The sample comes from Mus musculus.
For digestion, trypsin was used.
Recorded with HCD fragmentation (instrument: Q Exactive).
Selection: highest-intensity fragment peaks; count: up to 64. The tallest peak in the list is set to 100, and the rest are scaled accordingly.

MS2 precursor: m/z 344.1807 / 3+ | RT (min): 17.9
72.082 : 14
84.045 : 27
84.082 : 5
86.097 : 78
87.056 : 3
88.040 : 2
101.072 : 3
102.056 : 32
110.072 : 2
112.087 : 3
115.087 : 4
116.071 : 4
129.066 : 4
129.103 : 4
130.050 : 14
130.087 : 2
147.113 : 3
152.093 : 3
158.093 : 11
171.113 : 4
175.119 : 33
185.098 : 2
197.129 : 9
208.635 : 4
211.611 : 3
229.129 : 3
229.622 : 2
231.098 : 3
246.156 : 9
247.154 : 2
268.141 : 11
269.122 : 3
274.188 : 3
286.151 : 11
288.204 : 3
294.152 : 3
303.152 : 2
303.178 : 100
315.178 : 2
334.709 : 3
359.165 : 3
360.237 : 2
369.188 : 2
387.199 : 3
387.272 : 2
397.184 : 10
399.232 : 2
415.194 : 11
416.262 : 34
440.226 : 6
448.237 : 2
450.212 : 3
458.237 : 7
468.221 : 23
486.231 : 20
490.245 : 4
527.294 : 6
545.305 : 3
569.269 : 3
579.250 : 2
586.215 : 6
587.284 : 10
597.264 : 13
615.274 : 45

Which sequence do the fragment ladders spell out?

For the precursor at m/z 344.1807 in charge state 3+, the neutral mass is 1029.520 Da.

y series (read from the C-terminus; start 19.018, water plus a proton):
y1 175.119: +156.101 = R
y2 246.156: +71.037 = A
y3 303.178: +57.022 = G
y4 416.262: +113.084 = L/I
y5 545.305: +129.043 = E
The gap from the last y ion to the whole peptide (MH+) is 485.22, which corresponds to an open gap

The b series is read from the N-terminus and starts from a proton (1.007):
b2 286.151: +285.144 = a gap (could be E + R, or V + W, in either order)
b3 415.194: +129.043 = E
b4 486.231: +71.037 = A
b5 615.274: +129.043 = E

Together the steps give (285.144 Da)EAELGAR, with each open stretch written as its mass. Read L as L or I.

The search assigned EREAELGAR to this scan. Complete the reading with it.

ER accounts for the 285.144 gap (calc. 285.144).
The peptide's calculated mass is 1029.520 Da.

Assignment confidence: 99%
Peak annotations: {"84.05": "immonium E-H2O", "86.10": "immonium L/I", "101.07": "int. GA-CO", "102.06": "a1", "112.09": "immonium R-NH3", "129.07": "int. GA", "152.09": "y3++", "158.09": "y1-NH3", "171.11": "int. LG", "175.12": "y1", "208.64": "y4++", "229.13": "y2-NH3", "246.16": "y2", "268.14": "b2-H2O", "269.12": "b2-NH3", "286.15": "b2", "303.18": "y3", "387.20": "a3", "397.18": "b3-H2O", "399.23": "y4-NH3", "415.19": "b3", "416.26": "y4", "458.24": "a4", "468.22": "b4-H2O", "486.23": "b4", "527.29": "y5-H2O", "545.31": "y5", "597.26": "b5-H2O", "615.27": "b5"}